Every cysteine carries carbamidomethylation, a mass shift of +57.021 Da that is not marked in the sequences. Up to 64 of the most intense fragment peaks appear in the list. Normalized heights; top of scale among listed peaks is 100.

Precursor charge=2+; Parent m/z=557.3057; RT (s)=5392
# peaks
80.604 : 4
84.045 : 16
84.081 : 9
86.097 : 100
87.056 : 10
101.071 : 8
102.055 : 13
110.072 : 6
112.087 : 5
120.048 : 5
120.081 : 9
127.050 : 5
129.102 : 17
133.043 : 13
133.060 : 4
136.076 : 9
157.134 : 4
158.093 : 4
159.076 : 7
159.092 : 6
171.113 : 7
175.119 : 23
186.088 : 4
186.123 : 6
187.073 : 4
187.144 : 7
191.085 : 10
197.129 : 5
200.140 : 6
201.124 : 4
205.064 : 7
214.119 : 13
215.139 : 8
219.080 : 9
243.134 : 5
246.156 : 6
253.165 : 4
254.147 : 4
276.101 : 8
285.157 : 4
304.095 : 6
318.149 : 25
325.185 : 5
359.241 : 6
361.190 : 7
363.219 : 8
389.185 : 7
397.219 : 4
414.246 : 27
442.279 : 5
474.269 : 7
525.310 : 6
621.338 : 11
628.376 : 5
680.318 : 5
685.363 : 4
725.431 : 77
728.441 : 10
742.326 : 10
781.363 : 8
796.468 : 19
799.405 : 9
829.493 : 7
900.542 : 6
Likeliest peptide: LGM[+15.9949]APTIPAAR - 99%
Modifications: oxidation on M3; Chemical formula: C48H84N14O14S; Matched intensity: 57%
Assigned peaks: 86.097: L/I immonium, 112.087: R-17 immonium, 158.093: y1-17, 171.113: b2, 175.119: y1, 187.144: int. TI-28, 191.085: int. M[+15.9949]A-28, 197.129: int. TI-18, 205.064: int. GM[+15.9949], 215.139: int. TI, 219.080: int. M[+15.9949]A, 246.156: y2, 276.101: int. GM[+15.9949]A, 318.149: b3, 325.185: b4-64, 361.190: a4, 363.219: y7^2, 389.185: b4, 397.219: y4-17, 414.246: y4, 525.310: precursor-64^2, 628.376: y6, 725.431: y7, 796.468: y8

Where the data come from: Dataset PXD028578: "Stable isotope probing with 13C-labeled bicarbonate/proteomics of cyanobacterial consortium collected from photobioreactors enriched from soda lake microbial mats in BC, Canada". Recorded for this sample: organism: cyanobacterial consortium (Candidatus Phormidium alkaliphilum with heterotrophic bacteria); material: cell pellet; treatment: 13C-bicarbonate (2% 13C); setting: stirred photobioreactor, 16:8 h light:dark. Proteins were proteolysed with trypsin. For these measurements the instrument was Q Exactive and fragmentation was done by HCD.